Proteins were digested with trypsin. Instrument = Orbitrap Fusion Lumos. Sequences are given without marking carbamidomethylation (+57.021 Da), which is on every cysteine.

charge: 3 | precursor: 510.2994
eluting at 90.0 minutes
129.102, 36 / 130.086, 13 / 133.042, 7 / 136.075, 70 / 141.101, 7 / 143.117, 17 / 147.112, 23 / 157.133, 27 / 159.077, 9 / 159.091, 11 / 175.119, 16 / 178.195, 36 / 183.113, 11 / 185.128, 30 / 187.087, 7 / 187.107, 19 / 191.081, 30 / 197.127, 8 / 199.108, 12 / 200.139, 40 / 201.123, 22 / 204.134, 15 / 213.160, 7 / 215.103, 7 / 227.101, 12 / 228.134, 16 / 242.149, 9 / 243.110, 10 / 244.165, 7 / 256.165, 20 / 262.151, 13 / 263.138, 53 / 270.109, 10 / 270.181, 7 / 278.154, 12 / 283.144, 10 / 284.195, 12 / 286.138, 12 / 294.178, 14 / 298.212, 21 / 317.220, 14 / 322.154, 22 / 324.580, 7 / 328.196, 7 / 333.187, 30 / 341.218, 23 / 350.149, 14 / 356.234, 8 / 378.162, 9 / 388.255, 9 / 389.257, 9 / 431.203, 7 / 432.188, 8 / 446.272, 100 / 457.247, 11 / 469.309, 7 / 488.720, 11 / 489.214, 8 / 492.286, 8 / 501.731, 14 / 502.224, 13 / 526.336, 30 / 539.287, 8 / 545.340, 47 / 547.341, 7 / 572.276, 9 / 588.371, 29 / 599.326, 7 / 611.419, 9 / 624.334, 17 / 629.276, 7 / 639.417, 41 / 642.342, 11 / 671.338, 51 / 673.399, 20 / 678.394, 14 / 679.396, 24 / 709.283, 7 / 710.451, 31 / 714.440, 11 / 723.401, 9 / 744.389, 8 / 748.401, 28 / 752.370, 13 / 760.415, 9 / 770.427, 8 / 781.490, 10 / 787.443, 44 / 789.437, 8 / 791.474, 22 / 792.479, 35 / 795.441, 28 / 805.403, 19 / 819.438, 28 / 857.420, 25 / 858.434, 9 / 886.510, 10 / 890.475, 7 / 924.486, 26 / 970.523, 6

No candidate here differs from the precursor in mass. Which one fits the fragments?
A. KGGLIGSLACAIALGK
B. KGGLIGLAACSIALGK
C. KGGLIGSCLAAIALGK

KGGLIGLAACSIALGK, labeled B.

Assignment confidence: 99%
Assigned peaks:
y1-H2O: 129.102
y1-NH3: 130.086
Imm-C(cam): 133.042
y1: 147.112
y2-NH3: 187.107
y2: 204.134
y3: 317.220
y4: 388.255
b5: 469.309
b6: 526.336
y6: 588.371
a7: 611.419
b7: 639.417
b8: 710.451
y7: 748.401
b9: 781.490
y8: 819.438
y9: 890.475
b10-NH3: 924.486
Looks chimeric with: LAAVDATVNQVLASR/3 at m/z 509.95, with y1 175.119, b2 185.128, b3 256.165, y2 262.151, y3 333.187, y4 446.272, y5 545.340, b7 642.342, y6 673.399, y7 787.443, y8 886.510